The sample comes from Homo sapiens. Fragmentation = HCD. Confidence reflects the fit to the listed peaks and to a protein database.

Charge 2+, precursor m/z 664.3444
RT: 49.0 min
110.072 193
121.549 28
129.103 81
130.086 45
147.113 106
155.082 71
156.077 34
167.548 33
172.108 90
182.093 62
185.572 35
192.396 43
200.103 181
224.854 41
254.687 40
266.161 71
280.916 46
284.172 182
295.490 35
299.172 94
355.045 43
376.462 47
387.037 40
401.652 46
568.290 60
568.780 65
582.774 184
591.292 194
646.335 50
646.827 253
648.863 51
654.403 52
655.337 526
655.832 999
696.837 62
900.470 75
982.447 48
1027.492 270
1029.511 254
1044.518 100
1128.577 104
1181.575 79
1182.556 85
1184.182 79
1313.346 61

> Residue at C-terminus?
The residue is lysine (K).

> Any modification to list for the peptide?
No, nothing to report.

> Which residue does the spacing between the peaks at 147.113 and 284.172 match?
A difference of 137.059 is observed; it matches histidine (H), residue mass 137.059.

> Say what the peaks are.
147.113 = y1, 284.172 = y2, 654.403 = y5, 900.470 = y7, 1029.511 = y8, 1128.577 = y9, 200.103 = b2, 299.172 = b3, 1044.518 = b9, 1181.575 = b10, 591.292 = b10(2+), 129.103 = y1-18, 130.086 = y1-17, 266.161 = y2-18, 182.093 = b2-18, 1027.492 = b9-17, 582.774 = b10-17(2+), 172.108 = a2, 655.337 = parent-18(2+), 655.832 = parent-17(2+), 110.072 = imm. H

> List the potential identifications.
QAVEMDRTLHK
Probability: 0.99

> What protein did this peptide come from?
START domain-containing protein 10 (STARD10, Q9Y365), residues 57 to 67.

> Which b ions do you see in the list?
b2, b3, b9 and b10.